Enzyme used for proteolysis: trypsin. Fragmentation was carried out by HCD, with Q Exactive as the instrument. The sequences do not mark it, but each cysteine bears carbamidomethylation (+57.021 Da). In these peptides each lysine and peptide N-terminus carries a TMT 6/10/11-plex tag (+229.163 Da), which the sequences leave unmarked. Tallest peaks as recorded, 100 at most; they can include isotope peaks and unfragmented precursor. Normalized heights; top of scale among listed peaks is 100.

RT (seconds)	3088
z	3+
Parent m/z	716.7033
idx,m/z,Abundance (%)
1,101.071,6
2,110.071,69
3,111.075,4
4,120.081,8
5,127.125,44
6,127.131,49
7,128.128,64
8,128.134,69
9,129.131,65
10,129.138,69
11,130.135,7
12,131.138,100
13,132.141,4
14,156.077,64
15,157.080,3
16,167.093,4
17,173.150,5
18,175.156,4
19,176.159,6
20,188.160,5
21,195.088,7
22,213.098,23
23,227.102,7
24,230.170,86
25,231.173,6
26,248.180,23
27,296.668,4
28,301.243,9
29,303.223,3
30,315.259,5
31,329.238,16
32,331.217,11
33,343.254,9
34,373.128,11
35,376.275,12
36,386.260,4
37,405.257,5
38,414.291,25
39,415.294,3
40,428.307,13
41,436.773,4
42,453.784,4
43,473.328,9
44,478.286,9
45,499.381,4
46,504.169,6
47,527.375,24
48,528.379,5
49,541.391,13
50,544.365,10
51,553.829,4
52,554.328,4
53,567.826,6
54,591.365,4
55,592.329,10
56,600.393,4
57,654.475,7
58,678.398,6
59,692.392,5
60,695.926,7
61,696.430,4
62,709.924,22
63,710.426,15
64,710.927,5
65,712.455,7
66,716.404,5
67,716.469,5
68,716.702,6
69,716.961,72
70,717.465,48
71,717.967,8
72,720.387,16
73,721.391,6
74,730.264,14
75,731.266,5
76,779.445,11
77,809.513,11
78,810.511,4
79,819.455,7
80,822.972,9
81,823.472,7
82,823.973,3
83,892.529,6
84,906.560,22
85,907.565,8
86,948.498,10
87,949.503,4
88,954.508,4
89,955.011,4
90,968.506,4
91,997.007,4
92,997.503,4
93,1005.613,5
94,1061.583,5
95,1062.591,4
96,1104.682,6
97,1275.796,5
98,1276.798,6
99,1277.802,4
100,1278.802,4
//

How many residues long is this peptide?
The peptide has 14 residues.

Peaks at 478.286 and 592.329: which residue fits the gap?
The gap is 114.043, which matches asparagine (N), residue mass 114.043.

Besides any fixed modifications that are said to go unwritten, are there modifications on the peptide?
None.

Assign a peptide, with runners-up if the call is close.
TFNQVEIKPEMCGH
Assignment confidence: very high
Alternative assignments: none found

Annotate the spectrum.
156.077: y1
213.098: y2
373.128: y3
504.169: y4
730.264: y6
331.217: b1
478.286: b2
592.329: b3
720.387: b4
819.455: b5
948.498: b6
1061.583: b7
709.924: b8++
822.972: b10++
968.506: b12++
195.088: y2-H2O
303.223: a1
692.392: a4
716.702: prec+++
600.393: int. EIK
101.071: imm(Q)
110.071: imm(H)
120.081: imm(F)
230.170: cleaved tag
127.125: reporter
127.131: reporter
128.128: reporter
128.134: reporter
129.131: reporter
129.138: reporter
130.135: reporter
131.138: reporter
111.075: imm(H) 13C
132.141: reporter 13C
157.080: y1 13C
231.173: cleaved tag 13C
710.426: b8++ 13C
710.927: b8++ 13C2
721.391: b4 13C
731.266: y6 13C
823.472: b10++ 13C
823.973: b10++ 13C2
949.503: b6 13C
1062.591: b7 13C

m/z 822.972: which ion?
m/z 822.972 corresponds to b10++, i.e. the first 10 residues (TFNQVEIKPE), charge 2+.